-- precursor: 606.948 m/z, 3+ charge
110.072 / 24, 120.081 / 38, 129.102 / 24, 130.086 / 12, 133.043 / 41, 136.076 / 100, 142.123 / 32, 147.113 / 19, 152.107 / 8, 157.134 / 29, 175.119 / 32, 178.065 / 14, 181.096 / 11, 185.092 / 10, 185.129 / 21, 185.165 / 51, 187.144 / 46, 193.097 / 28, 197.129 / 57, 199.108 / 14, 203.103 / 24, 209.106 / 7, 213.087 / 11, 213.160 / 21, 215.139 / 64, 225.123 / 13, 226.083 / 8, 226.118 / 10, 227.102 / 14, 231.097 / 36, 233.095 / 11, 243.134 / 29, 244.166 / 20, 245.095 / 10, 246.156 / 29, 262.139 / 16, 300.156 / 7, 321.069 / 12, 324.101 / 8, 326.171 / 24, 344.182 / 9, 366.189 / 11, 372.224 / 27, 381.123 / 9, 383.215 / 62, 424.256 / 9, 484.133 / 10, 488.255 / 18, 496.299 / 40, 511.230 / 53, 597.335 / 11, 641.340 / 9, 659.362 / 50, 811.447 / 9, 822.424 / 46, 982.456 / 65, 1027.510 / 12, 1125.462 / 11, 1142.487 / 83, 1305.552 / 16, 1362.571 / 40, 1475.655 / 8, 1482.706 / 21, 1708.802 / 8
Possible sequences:
  ITELGYC[Carbamidomethyl]C[Carbamidomethyl]YYIHAR - 0.99
Backbone bonds with an ion: 12 of 13 | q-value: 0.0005 | Precursor neutral mass: 1817.822 Da | Stretches of unproven order: I1-T2
Peaks accounted for: immonium H = 110.072; immonium C(cam) = 133.043; immonium Y = 136.076; y1 = 175.119; a2 = 187.144; b2-H2O = 197.129; TE-CO internal = 203.103; TE-H2O internal = 213.087; b2 = 215.139; EL-H2O internal = 225.123; TE internal = 231.097; EL internal = 243.134; y2 = 246.156; ELG internal = 300.156; C[Carbamidomethyl]C[Carbamidomethyl] internal = 321.069; YC[Carbamidomethyl] internal = 324.101; b3-H2O = 326.171; b3 = 344.182; y3-NH3 = 366.189; GYC[Carbamidomethyl] internal = 381.123; y3 = 383.215; YC[Carbamidomethyl]C[Carbamidomethyl] internal = 484.133; y4 = 496.299; y5 = 659.362; y6 = 822.424; y7 = 982.456; y8-NH3 = 1125.462; y8 = 1142.487; y9 = 1305.552; y10 = 1362.571; y11 = 1475.655

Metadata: The study's record names Spodoptera frugiperda and Trichoplusia ni. Sample details: strain: Sf21; material: cells; extract: tryptic peptides, high pH reversed-phase prefractionated; method: MaxQuant Andromeda peak list, HCD FTMS. Peptides were generated by digestion with trypsin. Note that fragments of known charge are reported as if singly charged.